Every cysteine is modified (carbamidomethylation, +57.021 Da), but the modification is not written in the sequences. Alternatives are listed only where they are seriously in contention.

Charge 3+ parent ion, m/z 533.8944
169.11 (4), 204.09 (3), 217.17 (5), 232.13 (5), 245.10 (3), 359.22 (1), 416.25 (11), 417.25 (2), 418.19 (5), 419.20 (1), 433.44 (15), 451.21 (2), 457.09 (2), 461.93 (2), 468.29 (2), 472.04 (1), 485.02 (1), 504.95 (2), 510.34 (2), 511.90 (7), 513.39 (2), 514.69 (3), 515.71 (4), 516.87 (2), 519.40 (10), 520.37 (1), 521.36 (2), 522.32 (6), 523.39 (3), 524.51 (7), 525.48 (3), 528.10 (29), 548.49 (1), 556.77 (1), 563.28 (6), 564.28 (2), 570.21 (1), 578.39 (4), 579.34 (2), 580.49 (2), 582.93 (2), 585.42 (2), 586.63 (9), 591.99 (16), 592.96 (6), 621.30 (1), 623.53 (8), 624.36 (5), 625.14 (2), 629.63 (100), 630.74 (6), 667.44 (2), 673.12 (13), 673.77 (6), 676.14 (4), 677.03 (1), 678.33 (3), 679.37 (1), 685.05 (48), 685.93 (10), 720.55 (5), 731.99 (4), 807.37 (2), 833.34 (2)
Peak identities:
204.09	a2
232.13	b2
416.25	y4
417.25	y4 isotope
418.19	b3
419.20	b3 isotope
461.93	b7 2+
511.90	y9 2+
519.40	b8 2+
528.10	parent-H2O 3+
563.28	y5
564.28	y5 isotope
578.39	b4
591.99	y10 2+
678.33	y6
679.37	y6 isotope
685.05	y11 2+
720.55	y12 2+
807.37	y7
Best match: CAWCSKEDFGSPR
Estimated confidence: very high, 99%
Monoisotopic mass: 1598.6606 Da | Mass error: +0.5 ppm | Matched intensity: 38% | Bond coverage: 8 of 12 | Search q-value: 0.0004 | Protein match: Integrin beta-5 (ITGB5, P18084) | Location: 46-58 | Species: Homo sapiens | Precursor neutral mass: 1598.661 Da

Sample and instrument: Organisms in this study: Homo sapiens and Mus musculus. Protein digestion was performed with trypsin. Which instrument and fragmentation? Orbitrap Fusion Lumos and CID. The fragment scans are low resolution (about ±0.5 m/z).